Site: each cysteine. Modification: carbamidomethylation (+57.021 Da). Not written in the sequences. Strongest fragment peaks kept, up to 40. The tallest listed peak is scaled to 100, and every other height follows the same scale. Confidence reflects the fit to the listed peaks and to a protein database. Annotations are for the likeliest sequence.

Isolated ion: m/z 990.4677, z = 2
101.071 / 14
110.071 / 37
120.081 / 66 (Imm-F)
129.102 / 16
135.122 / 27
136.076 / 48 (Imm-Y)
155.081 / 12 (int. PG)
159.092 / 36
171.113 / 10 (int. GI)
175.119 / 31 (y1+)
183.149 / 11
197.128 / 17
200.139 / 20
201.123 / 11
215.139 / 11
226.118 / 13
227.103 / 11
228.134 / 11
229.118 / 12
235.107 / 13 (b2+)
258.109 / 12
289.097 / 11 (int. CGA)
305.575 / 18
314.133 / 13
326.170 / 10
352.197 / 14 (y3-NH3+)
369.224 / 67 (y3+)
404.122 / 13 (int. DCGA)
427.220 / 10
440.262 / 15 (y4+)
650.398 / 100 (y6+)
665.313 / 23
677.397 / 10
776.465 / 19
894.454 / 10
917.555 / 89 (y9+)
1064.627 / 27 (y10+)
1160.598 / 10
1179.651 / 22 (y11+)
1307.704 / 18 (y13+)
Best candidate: FSYDCGADFPGIPLAPPR (99%)
Modified residues: only the fixed ones; Formula: C91H130N22O26S; Matched intensity: 59%; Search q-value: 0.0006; Order not fixed by the main ion series: F1-S2, Y3-C5, G6-A7, P10-I12, P13-L14

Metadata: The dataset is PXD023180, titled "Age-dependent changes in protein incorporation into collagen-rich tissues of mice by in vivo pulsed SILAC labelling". Sample source (organism): Mus musculus. Sample details: treatment: pulsed SILAC heavy lysine diet. Protein digestion was performed with trypsin. Fragmentation was done with HCD.